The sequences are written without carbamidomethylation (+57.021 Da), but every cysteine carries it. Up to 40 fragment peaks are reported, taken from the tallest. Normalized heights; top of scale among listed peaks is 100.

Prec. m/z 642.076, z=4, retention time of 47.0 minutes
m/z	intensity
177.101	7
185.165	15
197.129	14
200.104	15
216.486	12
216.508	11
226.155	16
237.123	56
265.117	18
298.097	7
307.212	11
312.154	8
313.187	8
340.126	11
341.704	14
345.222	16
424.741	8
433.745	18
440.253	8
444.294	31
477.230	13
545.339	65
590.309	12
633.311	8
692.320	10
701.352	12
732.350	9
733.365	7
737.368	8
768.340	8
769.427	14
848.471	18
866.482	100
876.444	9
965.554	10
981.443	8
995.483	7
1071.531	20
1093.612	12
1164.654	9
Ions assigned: y3 +VAR 345.22, y4 +V 444.29, y5 +T 545.34, y6^2+ +H 341.70, y7 +S 769.43, y8 +P 866.48, y8^2+ 433.75, y9 +V 965.55, y10 +Q 1093.61, y11 +A 1164.65, b2 +KP 226.16, b4 +VD 440.25, b6 +EY 732.35, y8-18 848.47, y8-18^2+ 424.74, b3-18 307.21, b11-18^2+ 692.32, internal PV 197.13, internal AQ 200.10, internal PVD 312.15, internal LAQ 313.19
Candidate: KPVDEYKDCH(+15.99)LAQVPSHTVVAR
Est. probability: 60%

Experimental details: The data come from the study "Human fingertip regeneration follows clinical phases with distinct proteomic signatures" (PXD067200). In terms of species, the sample is from Homo sapiens. The protease used was trypsin. Instrument of acquisition: Q Exactive HF.